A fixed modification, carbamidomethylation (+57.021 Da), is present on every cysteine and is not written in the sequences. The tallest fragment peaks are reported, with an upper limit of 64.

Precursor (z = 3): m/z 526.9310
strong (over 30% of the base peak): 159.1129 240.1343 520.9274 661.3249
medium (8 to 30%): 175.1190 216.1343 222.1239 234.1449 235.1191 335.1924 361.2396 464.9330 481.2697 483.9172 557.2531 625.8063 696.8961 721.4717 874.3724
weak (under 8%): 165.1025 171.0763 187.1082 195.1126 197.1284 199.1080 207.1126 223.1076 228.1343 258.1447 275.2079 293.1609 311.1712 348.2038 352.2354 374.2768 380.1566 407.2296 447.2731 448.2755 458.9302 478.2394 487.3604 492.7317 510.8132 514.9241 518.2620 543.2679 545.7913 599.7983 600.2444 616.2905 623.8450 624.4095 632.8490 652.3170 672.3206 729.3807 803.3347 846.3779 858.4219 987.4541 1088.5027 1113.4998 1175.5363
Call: EKACEIRDQ[Deamidated]ITSK
P(correct): 95%
Precursor error: -0.5 ppm | Bond coverage: 8 of 12 | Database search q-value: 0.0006 | Protein: DNA repair protein RAD50 (RAD50, Q92878) | Position in protein: 218-230 | Taxon: Homo sapiens
Interpreted peaks: 216.1343 (y_2-H2O), 234.1449 (y_2), 240.1343 (b_2-H2O), 258.1447 (b_2), 311.1712 (b_3-H2O), 335.1924 (y_3), 448.2755 (y_4), 481.2697 (y_8++), 483.9172 (y_12+++), 492.7317 (b_8-H2O++), 520.9274 (p-H2O+++), 545.7913 (y_9++), 557.2531 (b_9-H2O++), 600.2444 (b_5-H2O), 625.8063 (y_10++), 652.3170 (y_11-H2O++), 661.3249 (y_11++), 1113.4998 (b_9-H2O)

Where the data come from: Origin (species): Homo sapiens. Sample conditions: material: purified recombinant MRN complex with ATM and DNA; strain: Expi293F (expression host); treatment: BS3 crosslinking with 80 bp dsDNA, ATP and ATM; extract: in-gel trypsin digest. Protease for the digest: trypsin. MS instrument: Orbitrap Exploris 480. These are deconvoluted peaks, so an ion of higher charge, the precursor included, can appear at its 1+ m/z.